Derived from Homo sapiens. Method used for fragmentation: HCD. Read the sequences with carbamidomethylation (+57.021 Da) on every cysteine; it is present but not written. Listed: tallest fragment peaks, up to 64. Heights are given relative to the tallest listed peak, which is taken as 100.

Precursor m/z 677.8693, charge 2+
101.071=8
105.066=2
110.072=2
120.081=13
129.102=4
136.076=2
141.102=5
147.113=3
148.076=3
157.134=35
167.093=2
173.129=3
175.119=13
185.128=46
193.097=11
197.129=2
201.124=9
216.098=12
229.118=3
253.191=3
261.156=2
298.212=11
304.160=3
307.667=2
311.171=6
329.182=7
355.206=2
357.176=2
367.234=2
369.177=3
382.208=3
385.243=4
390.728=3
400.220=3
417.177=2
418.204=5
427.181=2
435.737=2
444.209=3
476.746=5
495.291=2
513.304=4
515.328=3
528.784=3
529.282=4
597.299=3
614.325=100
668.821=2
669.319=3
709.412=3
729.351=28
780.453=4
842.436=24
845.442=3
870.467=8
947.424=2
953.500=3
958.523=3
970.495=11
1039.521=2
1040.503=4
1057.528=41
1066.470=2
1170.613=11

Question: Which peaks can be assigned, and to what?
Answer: 175.119 y1, 304.160 y2, 418.204 y3, 614.325 y5, 729.351 y6, 842.436 y7, 970.495 y8, 1057.528 y9, 1170.613 y10, 185.128 b2, 298.212 b3, 385.243 b4, 513.304 b5, 597.299 y5-NH3, 476.746 y8-H2O²⁺, 1039.521 y9-H2O, 1040.503 y9-NH3, 367.234 b4-H2O, 495.291 b5-H2O, 157.134 a2, 173.129 IS-CO internal, 197.129 PV internal, 201.124 IS internal, 216.098 SQ internal, 229.118 LD internal, 311.171 PVN internal, 329.182 ISQ internal, 357.176 QLD internal, 444.209 SQLD internal, 101.071 Imm-Q

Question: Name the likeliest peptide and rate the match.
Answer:
- AIISQLDPVNER | secure, 99%

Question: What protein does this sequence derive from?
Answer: ATP-dependent RNA helicase A (DHX9, Q08211), residues 1119 to 1130.

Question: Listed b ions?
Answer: b2, b3, b4 and b5.

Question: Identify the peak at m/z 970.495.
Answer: The ion at m/z 970.495 is y8, corresponding to the last 8 residues (QLDPVNER), charge 1+.